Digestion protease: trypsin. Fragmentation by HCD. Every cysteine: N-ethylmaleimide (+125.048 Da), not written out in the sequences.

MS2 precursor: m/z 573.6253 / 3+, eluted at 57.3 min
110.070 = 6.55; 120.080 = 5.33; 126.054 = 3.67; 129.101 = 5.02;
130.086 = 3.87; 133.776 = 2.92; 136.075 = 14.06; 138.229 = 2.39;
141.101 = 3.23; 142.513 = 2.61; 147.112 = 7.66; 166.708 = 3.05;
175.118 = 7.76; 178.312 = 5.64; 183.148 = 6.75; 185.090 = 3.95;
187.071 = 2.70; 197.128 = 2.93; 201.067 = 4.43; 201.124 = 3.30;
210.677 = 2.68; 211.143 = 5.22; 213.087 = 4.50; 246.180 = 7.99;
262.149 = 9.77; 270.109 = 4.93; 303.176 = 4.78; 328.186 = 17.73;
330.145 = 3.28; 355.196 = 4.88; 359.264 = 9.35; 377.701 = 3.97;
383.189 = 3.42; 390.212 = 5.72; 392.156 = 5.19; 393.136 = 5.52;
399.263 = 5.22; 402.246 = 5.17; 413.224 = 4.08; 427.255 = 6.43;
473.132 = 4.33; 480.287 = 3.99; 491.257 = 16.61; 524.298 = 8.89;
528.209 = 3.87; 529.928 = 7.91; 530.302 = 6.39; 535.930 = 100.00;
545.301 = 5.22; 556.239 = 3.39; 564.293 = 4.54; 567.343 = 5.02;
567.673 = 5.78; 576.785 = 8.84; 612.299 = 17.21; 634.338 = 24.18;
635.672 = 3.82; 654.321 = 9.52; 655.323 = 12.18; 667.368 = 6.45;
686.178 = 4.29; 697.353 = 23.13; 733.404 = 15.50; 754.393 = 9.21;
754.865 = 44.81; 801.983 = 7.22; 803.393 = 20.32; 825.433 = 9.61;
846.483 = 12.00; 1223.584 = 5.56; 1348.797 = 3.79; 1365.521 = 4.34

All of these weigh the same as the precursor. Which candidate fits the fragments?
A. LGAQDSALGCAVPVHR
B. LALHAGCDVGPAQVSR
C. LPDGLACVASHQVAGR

The answer is C. Matched b and y ions by option: 2 for A, 3 for B and 17 for C.

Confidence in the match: 0.99
Fragment assignments:
| m/z | ion |
|---|---|
| 535.930 | y15+++ |
| 754.865 | y14++ |
| 697.353 | y13++ |
| 803.393 | y15++ |
| 612.299 | y11++ |
| 825.433 | y8 |
| 754.393 | y7 |
| 576.785 | y10++ |
| 175.118 | y1 |
| 183.148 | a2 |
| 110.070 | imm(H) |
| 667.368 | y6 |
| 530.302 | y5 |
| 1223.584 | y11 |
| 211.143 | b2 |
| 402.246 | y4 |
| 270.109 | PDG internal |
| 355.196 | a4 |
| 303.176 | y3 |
| 413.224 | y8++ |
| 377.701 | y7++ |
| 383.189 | b4 |